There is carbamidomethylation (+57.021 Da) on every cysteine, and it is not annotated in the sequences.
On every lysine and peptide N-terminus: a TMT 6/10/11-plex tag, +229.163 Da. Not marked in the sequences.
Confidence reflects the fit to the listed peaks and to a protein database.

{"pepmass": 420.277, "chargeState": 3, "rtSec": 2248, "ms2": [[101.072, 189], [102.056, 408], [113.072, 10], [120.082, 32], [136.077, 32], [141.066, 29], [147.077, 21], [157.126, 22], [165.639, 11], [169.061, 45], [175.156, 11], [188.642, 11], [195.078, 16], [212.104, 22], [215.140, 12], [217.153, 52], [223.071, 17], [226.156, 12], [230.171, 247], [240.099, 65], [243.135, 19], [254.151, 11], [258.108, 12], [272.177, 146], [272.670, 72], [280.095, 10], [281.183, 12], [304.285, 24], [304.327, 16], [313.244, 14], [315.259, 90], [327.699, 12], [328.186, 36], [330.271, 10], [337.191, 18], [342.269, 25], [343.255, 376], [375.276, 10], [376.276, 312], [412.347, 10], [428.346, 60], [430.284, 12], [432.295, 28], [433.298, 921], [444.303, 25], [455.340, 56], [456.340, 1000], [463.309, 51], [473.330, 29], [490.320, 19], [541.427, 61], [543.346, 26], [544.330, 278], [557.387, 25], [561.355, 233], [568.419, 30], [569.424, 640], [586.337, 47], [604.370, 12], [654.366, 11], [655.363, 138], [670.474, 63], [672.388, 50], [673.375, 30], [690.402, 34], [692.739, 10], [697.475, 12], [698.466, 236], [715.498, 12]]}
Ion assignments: 376.276 y1 +K | 188.642 y1(2+) | 433.298 y2 +G | 217.153 y2(2+) | 561.355 y3 +Q | 281.183 y3(2+) | 690.402 y4 +E | 343.255 b1 +L | 456.340 b2 +L | 569.424 b3 +I | 698.466 b4 +E | 543.346 y3-H2O | 544.330 y3-NH3 | 272.670 y3-NH3(2+) | 672.388 y4-H2O | 673.375 y4-NH3 | 337.191 y4-NH3(2+) | 315.259 a1 | 428.346 a2 | 541.427 a3 | 670.474 a4 | 215.140 int IE-CO | 240.099 int EQ-H2O | 243.135 int IE | 258.108 int EQ | 101.072 immonium Q | 102.056 immonium E | 230.171 tag ion
Top hit: LLIEQGK
Probability correct: 0.70
Alternatives: LLEIQGK - 0.05
Two adjacent residues could be the other way round.
Measured neutral mass: 1257.809 Da

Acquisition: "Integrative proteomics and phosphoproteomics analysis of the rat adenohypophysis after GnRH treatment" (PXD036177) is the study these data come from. The biological material was derived from Rattus norvegicus. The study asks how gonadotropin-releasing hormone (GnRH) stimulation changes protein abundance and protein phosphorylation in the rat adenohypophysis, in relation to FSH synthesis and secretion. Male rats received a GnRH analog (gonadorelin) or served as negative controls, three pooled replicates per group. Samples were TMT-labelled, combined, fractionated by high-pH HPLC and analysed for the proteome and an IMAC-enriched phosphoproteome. Recorded for this sample: material: adenohypophysis; multiplexed conditions: negative control and GnRH (gonadorelin) treated. The proteins underwent trypsin digestion. Spectra were recorded on Q Exactive HF using HCD fragmentation.